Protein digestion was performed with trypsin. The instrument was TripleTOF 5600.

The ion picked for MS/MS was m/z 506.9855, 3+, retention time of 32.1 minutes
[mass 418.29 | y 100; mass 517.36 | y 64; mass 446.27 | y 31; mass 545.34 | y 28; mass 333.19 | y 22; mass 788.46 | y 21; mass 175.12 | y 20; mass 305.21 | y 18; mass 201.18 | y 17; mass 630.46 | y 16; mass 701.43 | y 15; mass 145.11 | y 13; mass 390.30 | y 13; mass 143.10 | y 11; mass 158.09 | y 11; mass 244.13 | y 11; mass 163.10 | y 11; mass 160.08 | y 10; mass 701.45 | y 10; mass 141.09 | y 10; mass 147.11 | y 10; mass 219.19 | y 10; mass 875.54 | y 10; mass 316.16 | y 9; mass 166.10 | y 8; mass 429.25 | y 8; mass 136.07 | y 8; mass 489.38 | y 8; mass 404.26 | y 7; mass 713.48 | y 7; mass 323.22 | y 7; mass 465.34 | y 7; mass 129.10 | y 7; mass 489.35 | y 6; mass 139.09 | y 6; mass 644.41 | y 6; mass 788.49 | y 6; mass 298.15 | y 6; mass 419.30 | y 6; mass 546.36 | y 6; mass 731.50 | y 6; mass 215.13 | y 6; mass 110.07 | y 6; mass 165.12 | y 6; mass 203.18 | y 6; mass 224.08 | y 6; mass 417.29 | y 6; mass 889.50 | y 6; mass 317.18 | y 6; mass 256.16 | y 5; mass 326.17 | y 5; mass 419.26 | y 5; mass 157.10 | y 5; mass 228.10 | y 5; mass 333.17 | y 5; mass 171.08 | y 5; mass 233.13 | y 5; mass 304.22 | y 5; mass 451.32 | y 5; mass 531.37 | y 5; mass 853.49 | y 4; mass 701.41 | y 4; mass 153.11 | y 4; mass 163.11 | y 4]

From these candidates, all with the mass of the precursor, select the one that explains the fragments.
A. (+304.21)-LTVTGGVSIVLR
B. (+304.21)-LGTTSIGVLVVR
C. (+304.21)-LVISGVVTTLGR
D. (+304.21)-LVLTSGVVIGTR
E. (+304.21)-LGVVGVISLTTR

Which one? D, (+304.21)-LVLTSGVVIGTR. The counts of b and y ions that match are 2 for A, 2 for B, 6 for C, 13 for D and 2 for E.

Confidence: very high
Assignments: y1 175.12, y3 333.19, y4 446.27, y5 545.34, y6 644.41, y7 701.43, y8 788.46, y9 889.50, b1 418.29, b2 517.36, b3 630.46, b4 731.50, b6 875.54, y1-NH3 158.09, y3-NH3 316.16, y4-NH3 429.25, y4-NH3^2 215.13, b4-H2O 713.48, a1 390.30, int(GV-CO) 129.10, int(GV) 157.10, int(SGV) 244.13